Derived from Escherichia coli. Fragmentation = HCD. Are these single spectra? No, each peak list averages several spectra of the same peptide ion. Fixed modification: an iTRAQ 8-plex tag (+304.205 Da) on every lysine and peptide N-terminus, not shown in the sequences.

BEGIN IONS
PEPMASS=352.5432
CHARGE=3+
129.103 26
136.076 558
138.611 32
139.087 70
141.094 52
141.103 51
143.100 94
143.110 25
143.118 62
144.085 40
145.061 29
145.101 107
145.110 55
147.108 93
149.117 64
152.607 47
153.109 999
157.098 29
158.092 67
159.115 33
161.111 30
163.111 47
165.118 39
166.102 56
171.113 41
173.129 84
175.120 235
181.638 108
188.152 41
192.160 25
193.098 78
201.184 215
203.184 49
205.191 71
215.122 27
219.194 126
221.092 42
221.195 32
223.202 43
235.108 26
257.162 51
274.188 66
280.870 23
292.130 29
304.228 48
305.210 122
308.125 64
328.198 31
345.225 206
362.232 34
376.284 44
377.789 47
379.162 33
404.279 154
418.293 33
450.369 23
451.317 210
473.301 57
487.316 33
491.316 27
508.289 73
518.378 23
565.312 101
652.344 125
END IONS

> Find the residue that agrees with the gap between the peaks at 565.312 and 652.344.
gap=87.032; residue=serine (S); residue mass=87.032

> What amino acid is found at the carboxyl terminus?
R, that is, arginine.

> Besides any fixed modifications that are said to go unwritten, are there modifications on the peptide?
No.

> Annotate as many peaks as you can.
136.08: immonium Y
158.09: y1-17
175.12: y1
257.16: y2-17
274.19: y2
292.13: int(GYA)
305.21: intact tag
308.13: int(SGY)
328.20: y3-17
345.23: y3
376.28: a1
379.16: int(SGYA)
404.28: b1
473.30: b2-18
491.32: b2
508.29: y4
565.31: y5
652.34: y6

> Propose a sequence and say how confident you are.
VSGYAVR
Estimated confidence: high, 99%

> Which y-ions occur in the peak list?
y1, y2, y3, y4, y5 and y6.

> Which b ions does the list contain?
b1 and b2.